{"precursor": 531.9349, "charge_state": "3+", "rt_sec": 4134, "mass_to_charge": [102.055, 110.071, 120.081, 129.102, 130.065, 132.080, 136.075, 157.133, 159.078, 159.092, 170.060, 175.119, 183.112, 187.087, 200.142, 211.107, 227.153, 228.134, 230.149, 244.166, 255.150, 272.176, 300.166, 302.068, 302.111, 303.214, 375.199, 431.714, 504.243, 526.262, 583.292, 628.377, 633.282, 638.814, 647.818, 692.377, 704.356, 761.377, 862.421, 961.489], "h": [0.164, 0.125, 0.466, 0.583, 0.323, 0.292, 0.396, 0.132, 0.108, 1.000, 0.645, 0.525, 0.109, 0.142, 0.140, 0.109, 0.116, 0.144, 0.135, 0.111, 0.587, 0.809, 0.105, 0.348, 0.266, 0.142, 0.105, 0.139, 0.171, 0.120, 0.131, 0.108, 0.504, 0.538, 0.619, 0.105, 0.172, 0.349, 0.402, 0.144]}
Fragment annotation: 175.119 -> y1; 375.199 -> y3; 504.243 -> y4; 633.282 -> y5; 761.377 -> y6; 862.421 -> y7; 431.714 -> y7(2+); 961.489 -> y8; 583.292 -> y10(2+); 647.818 -> y11(2+); 704.356 -> y12(2+); 300.166 -> b2; 638.814 -> y11-H2O(2+); 272.176 -> a2; 526.262 -> prec-NH3(3+); 230.149 -> TK internal; 102.055 -> Imm-E; 120.081 -> Imm-F; 159.092 -> Imm-W
Best candidate: WIEGFVTKEEAER
Confidence in the match: 0.99
Chemical formula: C72H108N18O23 | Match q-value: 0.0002 | Precursor neutral mass: 1592.783 Da

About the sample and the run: The sample was prepared from Arabidopsis thaliana. The sample: strain: Columbia-0; genotype: wild type. Enzyme used for proteolysis: trypsin. The fragmentation method was HCD, and the measurements were made on Q Exactive HF.